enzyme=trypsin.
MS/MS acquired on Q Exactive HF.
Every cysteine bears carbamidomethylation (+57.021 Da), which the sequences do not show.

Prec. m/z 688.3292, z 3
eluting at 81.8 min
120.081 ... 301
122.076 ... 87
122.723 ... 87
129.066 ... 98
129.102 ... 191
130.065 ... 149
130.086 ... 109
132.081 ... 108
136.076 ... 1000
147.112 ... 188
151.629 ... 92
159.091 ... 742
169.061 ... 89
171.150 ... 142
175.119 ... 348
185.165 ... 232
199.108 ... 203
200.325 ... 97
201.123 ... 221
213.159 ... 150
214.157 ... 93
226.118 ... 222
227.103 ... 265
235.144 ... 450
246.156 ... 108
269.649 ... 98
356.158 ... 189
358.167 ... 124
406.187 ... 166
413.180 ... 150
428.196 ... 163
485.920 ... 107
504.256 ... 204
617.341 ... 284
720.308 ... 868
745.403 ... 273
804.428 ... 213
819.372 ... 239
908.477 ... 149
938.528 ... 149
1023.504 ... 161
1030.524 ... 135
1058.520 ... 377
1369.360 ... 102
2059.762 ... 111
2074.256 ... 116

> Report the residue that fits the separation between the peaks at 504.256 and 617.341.
Subtraction gives 113.085, which matches the residue mass of leucine or isoleucine (L/I) (113.084).

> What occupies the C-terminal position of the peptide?
Arginine, i.e. R.

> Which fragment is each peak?
  175.119 y(1) +R
  246.156 y(2) +A
  406.187 y(3) +C
  720.308 y(6) +GQE
  819.372 y(7) +V
  504.256 b(4)
  617.341 b(5) +L
  745.403 b(6) +Q
  1058.520 b(9) +SPE
  413.180 int(PEW)
  120.081 F immonium
  159.091 W immonium

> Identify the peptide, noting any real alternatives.
RFEALQSPEWVGQECAR
Confidence: very high, 99%

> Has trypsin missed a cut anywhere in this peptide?
The chain stayed uncut after R1, which makes 1.

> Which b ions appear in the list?
b4, b5, b6 and b9.

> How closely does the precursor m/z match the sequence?
theoretical_mz=688.3303; error=-1.6 ppm.

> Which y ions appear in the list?
y1, y2, y3, y6 and y7.